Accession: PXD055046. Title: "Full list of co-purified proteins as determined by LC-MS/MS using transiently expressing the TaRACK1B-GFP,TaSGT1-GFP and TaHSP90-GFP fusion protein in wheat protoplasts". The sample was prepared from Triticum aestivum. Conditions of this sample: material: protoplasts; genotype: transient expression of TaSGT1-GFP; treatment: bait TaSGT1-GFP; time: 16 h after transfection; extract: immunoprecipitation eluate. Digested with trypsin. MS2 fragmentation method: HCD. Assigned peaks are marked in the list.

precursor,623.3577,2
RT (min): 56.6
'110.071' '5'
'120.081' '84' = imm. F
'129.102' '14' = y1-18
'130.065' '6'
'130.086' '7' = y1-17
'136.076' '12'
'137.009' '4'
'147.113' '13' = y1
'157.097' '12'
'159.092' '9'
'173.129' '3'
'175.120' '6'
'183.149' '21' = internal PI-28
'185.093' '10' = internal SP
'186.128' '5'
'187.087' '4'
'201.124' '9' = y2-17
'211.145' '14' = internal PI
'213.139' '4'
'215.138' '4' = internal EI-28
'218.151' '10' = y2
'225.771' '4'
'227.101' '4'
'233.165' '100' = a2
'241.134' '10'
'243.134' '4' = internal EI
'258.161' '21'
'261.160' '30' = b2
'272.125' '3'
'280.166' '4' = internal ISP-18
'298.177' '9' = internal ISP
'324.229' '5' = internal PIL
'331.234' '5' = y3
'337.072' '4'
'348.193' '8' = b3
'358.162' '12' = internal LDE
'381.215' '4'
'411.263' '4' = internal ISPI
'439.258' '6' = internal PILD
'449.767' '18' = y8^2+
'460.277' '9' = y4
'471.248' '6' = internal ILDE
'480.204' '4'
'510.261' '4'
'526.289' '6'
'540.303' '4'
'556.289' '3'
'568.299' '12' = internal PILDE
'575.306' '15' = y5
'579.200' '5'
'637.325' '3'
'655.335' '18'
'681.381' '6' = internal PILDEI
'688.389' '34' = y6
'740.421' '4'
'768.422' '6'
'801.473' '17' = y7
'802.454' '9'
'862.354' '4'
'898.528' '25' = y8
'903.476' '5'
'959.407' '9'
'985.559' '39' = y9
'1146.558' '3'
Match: FISPILDEIAK
Certainty: 99%
Alternative assignments: none found
Modifications: none
Mass error: -0.6 ppm
Explained intensity: 73%
Bond coverage: 9 of 10
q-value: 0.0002
Observed mass: 1244.701 Da
Apparently also in the isolation window: VGDATFVSFFR (2+, m/z 623.32): 157.097 [b2], 175.120 [y1], 272.125 [b3], 556.289 [y4], 903.476 [y7], 1146.558 [y10]